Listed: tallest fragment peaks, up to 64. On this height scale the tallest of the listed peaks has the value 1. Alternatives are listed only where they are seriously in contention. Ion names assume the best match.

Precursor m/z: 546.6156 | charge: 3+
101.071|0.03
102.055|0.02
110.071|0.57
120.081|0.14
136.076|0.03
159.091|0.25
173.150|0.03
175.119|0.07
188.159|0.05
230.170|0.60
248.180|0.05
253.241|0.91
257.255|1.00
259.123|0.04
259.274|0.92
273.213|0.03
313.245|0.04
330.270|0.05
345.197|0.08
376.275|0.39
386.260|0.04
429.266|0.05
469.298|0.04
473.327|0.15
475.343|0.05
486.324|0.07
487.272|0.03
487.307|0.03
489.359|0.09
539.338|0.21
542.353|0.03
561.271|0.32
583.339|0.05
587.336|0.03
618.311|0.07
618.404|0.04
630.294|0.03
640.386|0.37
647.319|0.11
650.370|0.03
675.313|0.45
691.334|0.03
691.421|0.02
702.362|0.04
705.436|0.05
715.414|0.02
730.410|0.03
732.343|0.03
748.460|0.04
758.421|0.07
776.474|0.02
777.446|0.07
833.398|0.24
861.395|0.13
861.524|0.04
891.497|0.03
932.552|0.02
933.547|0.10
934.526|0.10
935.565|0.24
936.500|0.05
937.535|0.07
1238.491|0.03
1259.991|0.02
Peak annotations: y1 +K[+229.1629] = 376.275, y2 +Y = 539.338, y3 +T = 640.386, y4 +H = 777.446, y8++ = 647.319, b1 +[+229.1629]-D = 345.197, b3 +TD = 561.271, b4 +N = 675.313, b5 +W = 861.395, a5 = 833.398, imm. H = 110.071, imm. Y = 136.076, imm. W = 159.091, tag ion = 230.170
Proposed sequence: [+229.1629]-DTDNWHTYK[+229.1629] (prob. 0.99)
PTMs: a TMT 6/10/11-plex tag on the N-terminus and a TMT 6/10/11-plex tag on K9 | Elemental formula: C68[13C]8H110N16[15N]2O22 | Explained intensity: 42% | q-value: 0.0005 | Protein: DNA topoisomerase 2 (MGAL_10B066694, A0A8B6FY98) | Order not shown by the fragments: T2-D3

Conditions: Sample species: Mytilus galloprovincialis. Enzyme: trypsin. These spectra were measured on LTQ Orbitrap Elite.